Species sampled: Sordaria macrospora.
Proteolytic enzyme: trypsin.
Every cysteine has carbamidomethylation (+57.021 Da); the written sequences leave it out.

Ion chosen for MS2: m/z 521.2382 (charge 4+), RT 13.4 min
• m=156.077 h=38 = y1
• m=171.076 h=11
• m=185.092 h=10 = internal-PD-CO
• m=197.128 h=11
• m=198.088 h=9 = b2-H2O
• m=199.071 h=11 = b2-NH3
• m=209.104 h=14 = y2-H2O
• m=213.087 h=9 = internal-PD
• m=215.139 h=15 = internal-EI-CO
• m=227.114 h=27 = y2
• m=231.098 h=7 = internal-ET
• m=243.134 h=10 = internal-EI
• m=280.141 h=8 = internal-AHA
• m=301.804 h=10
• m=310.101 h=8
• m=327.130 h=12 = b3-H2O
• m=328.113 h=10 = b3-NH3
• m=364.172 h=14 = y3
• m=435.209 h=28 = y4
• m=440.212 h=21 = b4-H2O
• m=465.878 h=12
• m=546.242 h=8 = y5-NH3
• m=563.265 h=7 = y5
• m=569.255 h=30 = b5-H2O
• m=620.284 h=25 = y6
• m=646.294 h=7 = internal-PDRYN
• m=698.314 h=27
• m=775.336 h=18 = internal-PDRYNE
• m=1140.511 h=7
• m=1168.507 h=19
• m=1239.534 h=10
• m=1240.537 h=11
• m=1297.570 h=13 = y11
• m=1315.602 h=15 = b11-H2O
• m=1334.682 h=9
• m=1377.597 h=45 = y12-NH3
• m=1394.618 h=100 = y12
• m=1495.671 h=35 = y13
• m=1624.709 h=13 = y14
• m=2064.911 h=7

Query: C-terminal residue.
Histidine [H].

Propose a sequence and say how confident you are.
QSEIETPDRYNEGQAHAH - 99%